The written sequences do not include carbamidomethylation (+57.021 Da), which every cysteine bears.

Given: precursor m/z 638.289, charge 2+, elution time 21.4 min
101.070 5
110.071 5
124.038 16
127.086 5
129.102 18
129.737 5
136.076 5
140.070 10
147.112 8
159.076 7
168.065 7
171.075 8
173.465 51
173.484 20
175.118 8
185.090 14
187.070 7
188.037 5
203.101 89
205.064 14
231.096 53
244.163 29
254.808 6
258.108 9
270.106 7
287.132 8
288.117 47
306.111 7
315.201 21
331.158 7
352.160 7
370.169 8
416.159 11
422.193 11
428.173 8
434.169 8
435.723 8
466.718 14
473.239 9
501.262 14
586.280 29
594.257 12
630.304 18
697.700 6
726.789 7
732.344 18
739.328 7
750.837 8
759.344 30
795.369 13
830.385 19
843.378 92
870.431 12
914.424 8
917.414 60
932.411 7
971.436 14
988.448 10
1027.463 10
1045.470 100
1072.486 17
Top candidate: TEGASAEEGEAPK, 0.99
Molecular formula: C51H82N14O24; Monoisotopic mass: 1274.5626 Da; Bonds covered: 10 of 12; Precursor neutral mass: 1274.563 Da; Order not shown by the fragments: T1-E2, G9-E10
Assignments:
101.070 5 none
110.071 5 none
124.038 16 none
127.086 5 none
129.102 18 y1-18
129.737 5 none
136.076 5 none
140.070 10 none
147.112 8 y1
159.076 7 int(AS)
168.065 7 none
171.075 8 none
173.465 51 none
173.484 20 none
175.118 8 none
185.090 14 none
187.070 7 int(EG)
188.037 5 none
203.101 89 a2
205.064 14 none
231.096 53 b2
244.163 29 y2
254.808 6 none
258.108 9 int(EGA)
270.106 7 b3-18
287.132 8 int(GASA)
288.117 47 b3
306.111 7 none
315.201 21 y3
331.158 7 none
352.160 7 none
370.169 8 none
416.159 11 none
422.193 11 none
428.173 8 b5-18
434.169 8 none
435.723 8 none
466.718 14 none
473.239 9 none
501.262 14 y5
586.280 29 none
594.257 12 none
630.304 18 y6
697.700 6 none
726.789 7 none
732.344 18 none
739.328 7 none
750.837 8 none
759.344 30 y7
795.369 13 none
830.385 19 y8
843.378 92 none
870.431 12 none
914.424 8 none
917.414 60 y9
932.411 7 none
971.436 14 none
988.448 10 y10
1027.463 10 y11-18
1045.470 100 y11
1072.486 17 none

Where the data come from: Organism of origin: Labeo rohita. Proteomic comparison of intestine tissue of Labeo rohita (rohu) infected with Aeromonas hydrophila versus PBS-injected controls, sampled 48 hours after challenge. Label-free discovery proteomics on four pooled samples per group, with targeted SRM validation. Recorded for this sample: material: intestine tissue; treatment: vehicle (PBS injection); time: 48 hours post infection. Proteins were digested with trypsin. These are HCD spectra acquired on Orbitrap Fusion.